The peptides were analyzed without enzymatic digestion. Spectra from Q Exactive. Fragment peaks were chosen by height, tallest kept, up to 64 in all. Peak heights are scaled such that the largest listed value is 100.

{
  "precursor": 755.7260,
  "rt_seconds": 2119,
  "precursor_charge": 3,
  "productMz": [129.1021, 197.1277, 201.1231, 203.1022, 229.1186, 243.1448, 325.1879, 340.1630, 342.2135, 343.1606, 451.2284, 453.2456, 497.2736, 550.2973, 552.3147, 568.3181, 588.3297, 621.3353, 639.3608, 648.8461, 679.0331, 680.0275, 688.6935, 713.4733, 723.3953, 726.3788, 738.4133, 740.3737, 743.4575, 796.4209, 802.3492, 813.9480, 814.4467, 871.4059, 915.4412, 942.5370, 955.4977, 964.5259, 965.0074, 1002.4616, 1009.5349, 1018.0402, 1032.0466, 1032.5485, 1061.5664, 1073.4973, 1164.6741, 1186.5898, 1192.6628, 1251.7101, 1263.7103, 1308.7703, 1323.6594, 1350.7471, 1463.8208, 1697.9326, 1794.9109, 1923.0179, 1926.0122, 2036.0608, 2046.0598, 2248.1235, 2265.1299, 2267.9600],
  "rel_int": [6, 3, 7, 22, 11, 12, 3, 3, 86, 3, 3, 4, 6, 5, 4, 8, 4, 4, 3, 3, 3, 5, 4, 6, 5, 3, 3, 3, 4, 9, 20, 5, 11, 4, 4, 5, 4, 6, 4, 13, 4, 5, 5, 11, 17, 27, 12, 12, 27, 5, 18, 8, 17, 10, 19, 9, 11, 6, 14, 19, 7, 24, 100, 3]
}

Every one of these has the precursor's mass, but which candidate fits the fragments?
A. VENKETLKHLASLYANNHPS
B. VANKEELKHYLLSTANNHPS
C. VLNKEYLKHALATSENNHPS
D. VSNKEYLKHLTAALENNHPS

Chosen: A (VENKETLKHLASLYANNHPS). b and y ions that find a matching peak: 23 for A, 6 for B, 5 for C and 6 for D.

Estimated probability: 0.99
Ions assigned:
203.1022 y2+
340.1630 y3+
802.3492 y7+
915.4412 y8+
1002.4616 y9+
1073.4973 y10+
1186.5898 y11+
1323.6594 y12+
726.3788 y13++
1794.9109 y16+
1923.0179 y17+
229.1186 b2+
343.1606 b3+
814.4467 b7+
942.5370 b8+
1192.6628 b10+
1263.7103 b11+
1350.7471 b12+
1463.8208 b13+
813.9480 b14++
1697.9326 b15+
1926.0122 b17+
1032.0466 b18++
453.2456 b4-H2O+
796.4209 b7-H2O+
1061.5664 b9-H2O+
588.3297 b10-NH3++
723.3953 b13-H2O++
2046.0598 b18-NH3+
201.1231 a2+
1164.6741 a10+
243.1448 int. NK
1032.5485 b18++ isotope